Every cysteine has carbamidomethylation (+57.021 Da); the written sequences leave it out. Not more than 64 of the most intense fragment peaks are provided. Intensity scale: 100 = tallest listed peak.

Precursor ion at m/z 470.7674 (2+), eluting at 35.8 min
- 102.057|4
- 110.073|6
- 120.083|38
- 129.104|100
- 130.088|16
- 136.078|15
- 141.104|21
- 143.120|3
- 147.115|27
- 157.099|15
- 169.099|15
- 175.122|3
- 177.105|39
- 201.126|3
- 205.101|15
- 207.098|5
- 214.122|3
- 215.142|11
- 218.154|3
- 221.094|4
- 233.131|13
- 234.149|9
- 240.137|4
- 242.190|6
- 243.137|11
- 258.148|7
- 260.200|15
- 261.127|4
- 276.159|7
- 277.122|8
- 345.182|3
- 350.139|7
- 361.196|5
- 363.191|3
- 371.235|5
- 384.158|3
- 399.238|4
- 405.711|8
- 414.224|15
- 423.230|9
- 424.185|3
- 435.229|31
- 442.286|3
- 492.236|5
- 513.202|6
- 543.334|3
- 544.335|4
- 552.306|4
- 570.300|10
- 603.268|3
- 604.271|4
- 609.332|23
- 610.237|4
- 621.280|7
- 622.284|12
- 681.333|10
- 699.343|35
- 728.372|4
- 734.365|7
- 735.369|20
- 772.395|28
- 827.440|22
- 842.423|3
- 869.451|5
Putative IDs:
1. IKEFFEK (prob. 99%)
Elemental formula: C46H69N9O12; Error: +14.5 ppm; Backbone bonds with an ion: 6 of 6; Neutral mass: 939.520 Da
Peaks accounted for:
- 102.057|4 <imm. E>
- 110.073|6 <unknown>
- 120.083|38 <imm. F>
- 129.104|100 <y1-H2O>
- 130.088|16 <y1-NH3>
- 136.078|15 <unknown>
- 141.104|21 <unknown>
- 143.120|3 <unknown>
- 147.115|27 <y1>
- 157.099|15 <unknown>
- 169.099|15 <unknown>
- 175.122|3 <unknown>
- 177.105|39 <unknown>
- 201.126|3 <unknown>
- 205.101|15 <unknown>
- 207.098|5 <unknown>
- 214.122|3 <unknown>
- 215.142|11 <unknown>
- 218.154|3 <unknown>
- 221.094|4 <unknown>
- 233.131|13 <unknown>
- 234.149|9 <unknown>
- 240.137|4 <unknown>
- 242.190|6 <b2>
- 243.137|11 <unknown>
- 258.148|7 <y2-H2O>
- 260.200|15 <unknown>
- 261.127|4 <unknown>
- 276.159|7 <y2>
- 277.122|8 <unknown>
- 345.182|3 <unknown>
- 350.139|7 <unknown>
- 361.196|5 <unknown>
- 363.191|3 <unknown>
- 371.235|5 <b3>
- 384.158|3 <unknown>
- 399.238|4 <unknown>
- 405.711|8 <y6-NH3++>
- 414.224|15 <y6++>
- 423.230|9 <y3>
- 424.185|3 <unknown>
- 435.229|31 <unknown>
- 442.286|3 <unknown>
- 492.236|5 <unknown>
- 513.202|6 <unknown>
- 543.334|3 <unknown>
- 544.335|4 <unknown>
- 552.306|4 <unknown>
- 570.300|10 <y4>
- 603.268|3 <unknown>
- 604.271|4 <unknown>
- 609.332|23 <unknown>
- 610.237|4 <unknown>
- 621.280|7 <unknown>
- 622.284|12 <unknown>
- 681.333|10 <y5-H2O>
- 699.343|35 <y5>
- 728.372|4 <unknown>
- 734.365|7 <unknown>
- 735.369|20 <unknown>
- 772.395|28 <unknown>
- 827.440|22 <y6>
- 842.423|3 <unknown>
- 869.451|5 <unknown>

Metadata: Sample details: material: bacterial cells; medium: meat simulation medium; time: exponential growth phase. The protease here was trypsin. The fragmentation method was HCD, and the measurements were made on Q Exactive HF-X.